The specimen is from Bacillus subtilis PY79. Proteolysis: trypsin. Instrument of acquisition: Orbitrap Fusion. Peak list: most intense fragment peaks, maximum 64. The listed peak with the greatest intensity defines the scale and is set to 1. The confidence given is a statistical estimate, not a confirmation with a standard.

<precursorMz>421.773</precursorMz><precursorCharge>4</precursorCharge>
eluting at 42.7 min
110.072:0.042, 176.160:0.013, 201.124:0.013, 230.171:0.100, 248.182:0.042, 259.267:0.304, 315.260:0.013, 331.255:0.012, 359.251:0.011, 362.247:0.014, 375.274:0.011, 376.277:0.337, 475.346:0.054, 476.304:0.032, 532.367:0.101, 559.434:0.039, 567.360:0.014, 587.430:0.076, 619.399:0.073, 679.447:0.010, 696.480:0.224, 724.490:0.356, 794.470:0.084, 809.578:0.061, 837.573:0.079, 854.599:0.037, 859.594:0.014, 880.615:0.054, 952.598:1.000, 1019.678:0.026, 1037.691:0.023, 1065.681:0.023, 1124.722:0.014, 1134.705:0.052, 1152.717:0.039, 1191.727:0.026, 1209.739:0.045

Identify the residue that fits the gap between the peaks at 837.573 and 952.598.
Between the peaks lies a gap of 115.025, matching aspartate (D), for which the residue mass is 115.027.

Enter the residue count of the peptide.
Number of residues: 9.

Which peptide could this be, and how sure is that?
[TMT6plex]-K[TMT6plex]HLDISGVK[TMT6plex] [secure, 99%]

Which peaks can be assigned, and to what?
immonium H = 110.072; internal IS = 201.124; whole tag = 230.171; y1-NH3+ = 359.251; y1+ = 376.277; y2+ = 475.346; y3+ = 532.367; a1+ = 559.434; b1+ = 587.430; y4+ = 619.399; b2+ = 724.490; a3+ = 809.578; b3+ = 837.573; b4+ = 952.598; a5+ = 1037.691; b5+ = 1065.681; a6+ = 1124.722; b6-H2O+ = 1134.705; b6+ = 1152.717; b7-H2O+ = 1191.727; b7+ = 1209.739

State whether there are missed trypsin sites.
1 missed: after K1.